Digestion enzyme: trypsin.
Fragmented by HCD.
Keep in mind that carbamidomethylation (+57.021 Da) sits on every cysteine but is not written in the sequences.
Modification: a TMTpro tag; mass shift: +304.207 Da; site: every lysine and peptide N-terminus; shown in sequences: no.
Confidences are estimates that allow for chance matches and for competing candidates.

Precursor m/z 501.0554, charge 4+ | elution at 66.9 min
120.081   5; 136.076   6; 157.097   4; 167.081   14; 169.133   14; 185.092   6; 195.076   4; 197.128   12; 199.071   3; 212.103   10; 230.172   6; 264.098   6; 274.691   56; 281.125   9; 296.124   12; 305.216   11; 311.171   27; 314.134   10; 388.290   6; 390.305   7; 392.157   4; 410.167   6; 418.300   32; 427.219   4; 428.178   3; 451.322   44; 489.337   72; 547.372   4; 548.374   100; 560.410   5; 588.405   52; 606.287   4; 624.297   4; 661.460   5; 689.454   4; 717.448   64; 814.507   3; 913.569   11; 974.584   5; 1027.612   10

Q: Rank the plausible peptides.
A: IAVEPVNPSELPK
Confidence: 0.99

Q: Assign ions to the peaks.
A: 451.32: y1 +K, 548.37: y2 +P, 274.69: y2^2, 661.46: y3 +L, 974.58: y6 +PSE, 418.30: b1 +I, 489.34: b2 +A, 588.41: b3 +V, 717.45: b4 +E, 814.51: b5 +P, 913.57: b6 +V, 1027.61: b7 +N, 390.31: a1, 560.41: a3, 689.45: a4, 157.10: internal PS-CO, 167.08: internal PS-H2O, 169.13: internal PV-CO, 185.09: internal PS, 197.13: internal PV, 212.10: internal NP, 296.12: internal PSE-H2O, 311.17: internal PVN, 314.13: internal PSE, 427.22: internal PSEL, 428.18: internal NPSE, 624.30: internal PVNPSE, 305.22: cleaved tag

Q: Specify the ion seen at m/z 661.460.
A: That's y3 at m/z 661.460, in other words the last 3 residues (LPK), charge 1+.

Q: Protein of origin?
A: 116 kDa U5 small nuclear ribonucleoprotein component (EFTUD2, Q15029), residues 590 to 602.